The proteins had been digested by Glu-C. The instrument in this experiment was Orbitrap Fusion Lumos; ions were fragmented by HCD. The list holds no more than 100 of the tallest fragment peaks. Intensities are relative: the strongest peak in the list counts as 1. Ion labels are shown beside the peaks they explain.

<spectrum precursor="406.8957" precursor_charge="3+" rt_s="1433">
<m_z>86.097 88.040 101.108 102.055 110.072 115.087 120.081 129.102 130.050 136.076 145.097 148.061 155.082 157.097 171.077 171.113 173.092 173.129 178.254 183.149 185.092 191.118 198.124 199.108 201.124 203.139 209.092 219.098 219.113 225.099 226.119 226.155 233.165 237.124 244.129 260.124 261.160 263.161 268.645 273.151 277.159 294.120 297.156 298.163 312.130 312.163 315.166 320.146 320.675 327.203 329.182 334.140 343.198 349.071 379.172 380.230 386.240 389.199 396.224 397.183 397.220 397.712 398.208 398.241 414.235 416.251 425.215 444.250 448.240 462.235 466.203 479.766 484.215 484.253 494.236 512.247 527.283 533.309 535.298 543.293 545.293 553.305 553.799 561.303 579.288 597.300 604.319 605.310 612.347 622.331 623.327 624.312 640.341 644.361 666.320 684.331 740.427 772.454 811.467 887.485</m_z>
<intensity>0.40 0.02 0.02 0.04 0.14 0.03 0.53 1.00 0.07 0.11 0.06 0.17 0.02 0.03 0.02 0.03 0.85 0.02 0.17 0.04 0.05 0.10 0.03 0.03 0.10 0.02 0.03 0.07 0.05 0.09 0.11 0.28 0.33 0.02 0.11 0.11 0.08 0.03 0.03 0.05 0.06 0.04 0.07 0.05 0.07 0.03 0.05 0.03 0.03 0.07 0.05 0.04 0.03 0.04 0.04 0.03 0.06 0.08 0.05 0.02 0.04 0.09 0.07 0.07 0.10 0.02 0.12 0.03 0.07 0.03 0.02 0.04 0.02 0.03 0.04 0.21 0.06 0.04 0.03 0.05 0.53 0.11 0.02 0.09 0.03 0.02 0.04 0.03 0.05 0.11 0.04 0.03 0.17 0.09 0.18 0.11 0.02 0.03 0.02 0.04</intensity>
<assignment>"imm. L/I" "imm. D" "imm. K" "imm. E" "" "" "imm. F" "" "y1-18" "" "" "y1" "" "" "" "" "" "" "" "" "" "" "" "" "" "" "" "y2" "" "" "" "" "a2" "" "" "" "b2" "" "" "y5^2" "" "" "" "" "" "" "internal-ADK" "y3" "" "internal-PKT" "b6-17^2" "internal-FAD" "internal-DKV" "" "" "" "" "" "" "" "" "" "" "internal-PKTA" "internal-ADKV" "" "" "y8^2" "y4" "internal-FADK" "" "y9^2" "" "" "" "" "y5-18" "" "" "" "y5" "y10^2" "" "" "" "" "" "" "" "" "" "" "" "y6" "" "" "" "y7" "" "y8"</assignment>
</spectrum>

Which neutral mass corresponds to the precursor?
Multiplying (m/z − 1.00728) by 3 gives a neutral mass of 1217.665 Da.

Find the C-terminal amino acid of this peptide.
Residue: glutamate (E).

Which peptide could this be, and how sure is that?
LFADKVPKTAE - 99%

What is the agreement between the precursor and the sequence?
From the calculated m/z, 406.8958, an error of -0.3 ppm follows.

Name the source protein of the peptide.
Peptidyl-prolyl cis-trans isomerase A (PPIA, P62937), residues 24 to 34.

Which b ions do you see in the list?
b2.